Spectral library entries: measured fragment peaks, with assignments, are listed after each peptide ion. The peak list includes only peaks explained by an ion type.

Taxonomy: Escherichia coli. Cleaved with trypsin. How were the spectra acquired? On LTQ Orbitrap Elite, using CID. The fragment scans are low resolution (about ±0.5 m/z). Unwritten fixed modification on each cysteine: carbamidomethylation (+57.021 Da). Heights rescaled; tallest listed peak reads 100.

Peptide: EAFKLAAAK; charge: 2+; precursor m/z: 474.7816
(146.92, 10) [y1], (173.06, 6) [a2], (182.90, 4) [b2-H2O], (200.03, 3) [y2-H2O], (200.93, 6) [b2]
(218.00, 8) [y2], (289.03, 9) [y3], (360.08, 16) [y4], (361.07, 4) [y4 isotope], (374.57, 8) [y7 2+]
(410.16, 4) [y8 2+], (456.14, 13) [y5-NH3], (465.78, 100) [p-H2O 2+], (571.19, 5) [b5-H2O], (572.34, 2) [b5-H2O isotope]
(601.29, 9) [y6], (642.17, 3) [b6-H2O], (713.19, 4) [b7-H2O], (748.36, 7) [y7], (749.39, 3) [y7 isotope]
(784.26, 6) [b8-H2O], (802.29, 6) [b8], (803.25, 3) [b8 isotope]
Reliability: 0.99

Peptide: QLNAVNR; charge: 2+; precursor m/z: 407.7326
(174.96, 14) [y1], (213.92, 10) [a2], (224.12, 3) [b2-H2O], (225.02, 7) [b2-NH3], (242.03, 16) [b2]
(289.06, 100) [y2], (338.09, 4) [b3-H2O], (339.10, 59) [b3-NH3], (371.16, 5) [y3-NH3], (388.13, 54) [y3]
(389.09, 15) [y3 isotope], (398.76, 88) [p-H2O 2+], (459.24, 14) [y4], (509.20, 20) [b5-NH3], (510.24, 3) [b5-NH3 isotope]
(573.29, 20) [y5], (574.28, 4) [y5 isotope], (686.30, 6) [y6], (687.26, 3) [y6 isotope]
Reliability: 0.99

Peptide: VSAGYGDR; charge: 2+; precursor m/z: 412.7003
(136.08, 3) [imm(Y)], (158.95, 37) [a2], (168.96, 15) [b2-H2O], (174.95, 11) [y1], (186.96, 72) [b2]
(240.01, 37) [b3-H2O], (258.01, 5) [b3], (290.16, 4) [y2], (297.04, 3) [b4-H2O], (315.08, 10) [b4]
(347.05, 48) [y3], (403.59, 22) [p-H2O 2+], (450.11, 5) [a5], (460.12, 6) [b5-H2O], (478.11, 12) [b5]
(510.17, 19) [y4], (511.12, 4) [y4 isotope], (567.14, 44) [y5], (568.16, 9) [y5 isotope], (638.19, 100) [y6]
(639.20, 19) [y6 isotope], (725.21, 25) [y7], (726.32, 6) [y7 isotope]
Reliability: 0.99

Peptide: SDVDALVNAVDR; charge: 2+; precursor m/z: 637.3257
(289.92, 21) [y2], (301.95, 9) [b3], (371.08, 3) [y3-H2O], (389.02, 23) [y3], (417.07, 12) [b4]
(460.07, 23) [y4], (470.06, 7) [b5-H2O], (488.12, 25) [b5], (489.20, 3) [b5 isotope], (536.22, 3) [y10 2+]
(556.12, 4) [y5-H2O], (574.11, 100) [y5], (575.05, 19) [y5 isotope], (583.18, 21) [b6-H2O], (601.10, 62) [b6]
(602.16, 8) [b6 isotope], (672.21, 5) [a7], (673.24, 92) [y6], (674.20, 21) [y6 isotope], (682.25, 10) [b7-H2O]
(700.21, 42) [b7], (701.26, 10) [b7 isotope], (786.34, 42) [y7], (787.48, 13) [y7 isotope], (797.26, 5) [b8-NH3]
(814.16, 6) [b8], (857.30, 15) [y8], (858.47, 3) [y8 isotope], (885.25, 8) [b9], (886.10, 4) [b9 isotope]
(967.34, 6) [b10-NH3], (972.35, 25) [y9], (973.44, 6) [y9 isotope]
Reliability: 0.99